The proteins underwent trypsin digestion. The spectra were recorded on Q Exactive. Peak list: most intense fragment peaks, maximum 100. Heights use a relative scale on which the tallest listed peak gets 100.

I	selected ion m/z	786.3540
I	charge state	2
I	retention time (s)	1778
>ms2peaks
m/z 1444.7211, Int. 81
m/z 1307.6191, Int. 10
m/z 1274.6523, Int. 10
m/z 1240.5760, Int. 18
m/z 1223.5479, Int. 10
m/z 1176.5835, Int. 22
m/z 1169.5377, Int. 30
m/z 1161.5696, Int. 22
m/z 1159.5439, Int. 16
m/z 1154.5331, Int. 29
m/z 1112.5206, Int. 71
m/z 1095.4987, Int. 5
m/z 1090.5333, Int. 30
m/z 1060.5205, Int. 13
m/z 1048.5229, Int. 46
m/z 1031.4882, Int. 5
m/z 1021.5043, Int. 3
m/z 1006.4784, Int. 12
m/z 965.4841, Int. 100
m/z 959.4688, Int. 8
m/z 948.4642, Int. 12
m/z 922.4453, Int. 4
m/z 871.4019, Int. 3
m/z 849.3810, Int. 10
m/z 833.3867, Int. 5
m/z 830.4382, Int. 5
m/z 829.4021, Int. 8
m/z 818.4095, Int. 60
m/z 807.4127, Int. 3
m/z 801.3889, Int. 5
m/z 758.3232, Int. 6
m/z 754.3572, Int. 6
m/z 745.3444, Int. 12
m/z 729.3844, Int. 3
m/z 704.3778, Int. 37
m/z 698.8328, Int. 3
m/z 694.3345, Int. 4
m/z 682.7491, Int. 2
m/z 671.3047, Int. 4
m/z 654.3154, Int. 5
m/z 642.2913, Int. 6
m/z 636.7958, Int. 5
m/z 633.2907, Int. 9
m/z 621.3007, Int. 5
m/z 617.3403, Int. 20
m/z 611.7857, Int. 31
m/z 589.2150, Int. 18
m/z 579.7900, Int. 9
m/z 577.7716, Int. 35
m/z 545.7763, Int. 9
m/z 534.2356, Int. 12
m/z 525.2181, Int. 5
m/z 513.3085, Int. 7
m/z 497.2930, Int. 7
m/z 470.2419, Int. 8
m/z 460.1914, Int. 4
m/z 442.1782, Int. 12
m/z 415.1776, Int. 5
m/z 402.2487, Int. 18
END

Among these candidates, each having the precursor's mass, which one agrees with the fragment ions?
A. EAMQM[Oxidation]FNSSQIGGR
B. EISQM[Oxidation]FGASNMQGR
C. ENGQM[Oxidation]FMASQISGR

(A)
The number of matched b and y ions is 8 for A, 0 for B and 0 for C.

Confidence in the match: secure
Identified fragments:
402.2487,y4
442.1782,b4-H2O
460.1914,b4
589.2150,b5-H2O
611.7857,y11-H2O^2
617.3403,y6
704.3778,y7
754.3572,precursor-CH4SO^2
801.3889,y8-NH3
818.4095,y8
948.4642,y9-NH3
965.4841,y9
1048.5229,y10-CH4SO
1095.4987,y10-NH3
1112.5206,y10
1176.5835,y11-CH4SO
1223.5479,y11-NH3
1240.5760,y11
1307.6191,y12-CH4SO